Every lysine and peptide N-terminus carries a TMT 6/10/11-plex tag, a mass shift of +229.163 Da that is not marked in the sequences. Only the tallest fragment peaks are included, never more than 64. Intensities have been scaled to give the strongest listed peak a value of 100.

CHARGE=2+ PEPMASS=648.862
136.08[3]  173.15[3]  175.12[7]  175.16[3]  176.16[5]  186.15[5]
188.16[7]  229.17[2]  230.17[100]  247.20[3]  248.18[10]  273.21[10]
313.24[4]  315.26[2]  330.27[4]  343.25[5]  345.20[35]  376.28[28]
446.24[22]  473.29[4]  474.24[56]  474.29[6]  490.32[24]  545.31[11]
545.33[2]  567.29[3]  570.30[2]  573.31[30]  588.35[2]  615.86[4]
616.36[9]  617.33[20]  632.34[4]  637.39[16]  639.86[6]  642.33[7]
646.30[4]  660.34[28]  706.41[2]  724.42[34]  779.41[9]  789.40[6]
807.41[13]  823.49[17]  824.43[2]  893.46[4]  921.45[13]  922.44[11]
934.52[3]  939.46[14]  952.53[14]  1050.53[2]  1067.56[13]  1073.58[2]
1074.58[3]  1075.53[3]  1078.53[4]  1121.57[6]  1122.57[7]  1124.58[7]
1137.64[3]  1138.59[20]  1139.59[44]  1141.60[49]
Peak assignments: 376.28 -> y_1+ +K, 490.32 -> y_2+ +N, 637.39 -> y_3+ +F, 724.42 -> y_4+ +S, 823.49 -> y_5+ +V, 952.53 -> y_6+ +E, 345.20 -> b_1+ +D, 474.24 -> b_2+ +E, 573.31 -> b_3+ +V, 660.34 -> b_4+ +S, 807.41 -> b_5+ +F, 921.45 -> b_6+ +N, 473.29 -> y_2-NH3+, 706.41 -> y_4-H2O+, 934.52 -> y_6-H2O+, 642.33 -> b_4-H2O+, 789.40 -> b_5-H2O+, 446.24 -> a_2+, 545.31 -> a_3+, 632.34 -> a_4+, 779.41 -> a_5+, 893.46 -> a_6+, 639.86 -> prec-H2O++, 230.17 -> intact tag
Suggested sequence: DEVSFNK
Probability correct: 99%
Not ruled out: none in contention
Mods: only the fixed ones | Calculated monoisotopic mass: 1295.7127 Da | Explained intensity: 61% | Bond coverage: 6 of 6 | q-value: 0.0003 | Protein: GH19047p (bez, Q961K6) | Precursor neutral mass: 1295.709 Da | Stretches of unproven order: none

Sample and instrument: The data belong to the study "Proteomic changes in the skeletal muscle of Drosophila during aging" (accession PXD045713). The sample under study is from Drosophila melanogaster. The sample: run type: fraction series; strain: w1118; material: thorax (skeletal muscle), male; mixed conditions: age 1 week and 8 weeks; fraction: 10. The proteins had been digested by trypsin. Acquisition: HCD on Orbitrap Fusion.